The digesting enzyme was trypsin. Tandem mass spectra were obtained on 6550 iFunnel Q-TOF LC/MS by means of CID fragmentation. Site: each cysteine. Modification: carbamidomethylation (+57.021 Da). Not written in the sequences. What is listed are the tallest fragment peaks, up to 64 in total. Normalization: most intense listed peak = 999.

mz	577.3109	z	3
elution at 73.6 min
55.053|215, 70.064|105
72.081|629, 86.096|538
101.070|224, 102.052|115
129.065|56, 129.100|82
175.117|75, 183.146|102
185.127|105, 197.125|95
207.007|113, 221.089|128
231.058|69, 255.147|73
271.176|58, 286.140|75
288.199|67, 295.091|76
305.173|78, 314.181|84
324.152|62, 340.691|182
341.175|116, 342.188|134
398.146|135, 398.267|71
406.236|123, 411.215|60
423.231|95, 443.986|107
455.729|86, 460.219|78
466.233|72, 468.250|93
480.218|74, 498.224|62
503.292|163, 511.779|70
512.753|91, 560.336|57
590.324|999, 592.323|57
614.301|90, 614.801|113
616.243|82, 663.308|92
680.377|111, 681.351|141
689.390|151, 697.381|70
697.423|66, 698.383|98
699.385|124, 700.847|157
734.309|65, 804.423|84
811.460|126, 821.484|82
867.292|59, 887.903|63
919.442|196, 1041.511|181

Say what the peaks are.
72.081 is immonium V, 86.096 is immonium L/I, 101.070 is immonium Q, 175.117 is y1, 185.127 is b2, 231.058 is internal DD, 271.176 is y2-NH3, 288.199 is y2, 460.219 is y8(2+), 503.292 is y4, 590.324 is y5, 680.377 is b7-H2O, 681.351 is b7-NH3, 689.390 is y6, 698.383 is b7, 700.847 is y13-NH3(2+), 804.423 is y7, 811.460 is b8, 919.442 is y8, 1041.511 is b10

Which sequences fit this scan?
- IAQLNSAIDDVSSQLR	0.99

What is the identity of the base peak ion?
For m/z 590.324, the assignment is y5: the last 5 residues (SSQLR), charge 1+.

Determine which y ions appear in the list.
y1, y2, y4, y5, y6, y7 and y8.